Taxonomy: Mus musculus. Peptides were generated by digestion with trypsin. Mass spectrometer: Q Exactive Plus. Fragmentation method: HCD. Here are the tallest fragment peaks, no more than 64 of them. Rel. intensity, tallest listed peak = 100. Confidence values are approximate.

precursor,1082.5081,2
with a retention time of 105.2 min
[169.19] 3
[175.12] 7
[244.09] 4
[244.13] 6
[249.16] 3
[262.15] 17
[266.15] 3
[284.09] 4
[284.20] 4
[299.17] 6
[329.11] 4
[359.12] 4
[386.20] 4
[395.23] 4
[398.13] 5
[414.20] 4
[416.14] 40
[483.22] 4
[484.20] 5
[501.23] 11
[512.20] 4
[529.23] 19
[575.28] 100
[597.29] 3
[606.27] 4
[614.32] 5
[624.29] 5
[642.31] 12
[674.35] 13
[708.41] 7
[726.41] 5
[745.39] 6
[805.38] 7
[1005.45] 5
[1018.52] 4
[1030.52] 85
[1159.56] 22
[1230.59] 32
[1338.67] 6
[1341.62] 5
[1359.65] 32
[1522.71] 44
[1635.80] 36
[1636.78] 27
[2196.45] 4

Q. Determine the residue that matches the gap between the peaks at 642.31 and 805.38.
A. The step is 163.07; tyrosine (Y) has residue mass 163.06 and matches it.

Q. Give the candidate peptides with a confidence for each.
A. DDQGILYEAEPTSAVPSESR
Confidence in the match: near certain, 99%

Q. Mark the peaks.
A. y5+ at 575.28, y10+ at 1030.52, y14+ at 1522.71, b4+ at 416.14, y15+ at 1635.80, y12+ at 1230.59, y13+ at 1359.65, y11+ at 1159.56, b5+ at 529.23, y2+ at 262.15, y6+ at 674.35, b6+ at 642.31, a5+ at 501.23, y1+ at 175.12, b7+ at 805.38, y7+ at 745.39, internal-QGI at 299.17, b9+ at 1005.45, a6+ at 614.32, b4-H2O+ at 398.13, y13-H2O+ at 1341.62, internal-DQ at 244.09, internal-DQGI at 414.20, internal-GIL at 284.20, b5-NH3+ at 512.20, b3+ at 359.12

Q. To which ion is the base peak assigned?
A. m/z 575.28 represents y5+, namely the last 5 residues (PSESR), charge 1+.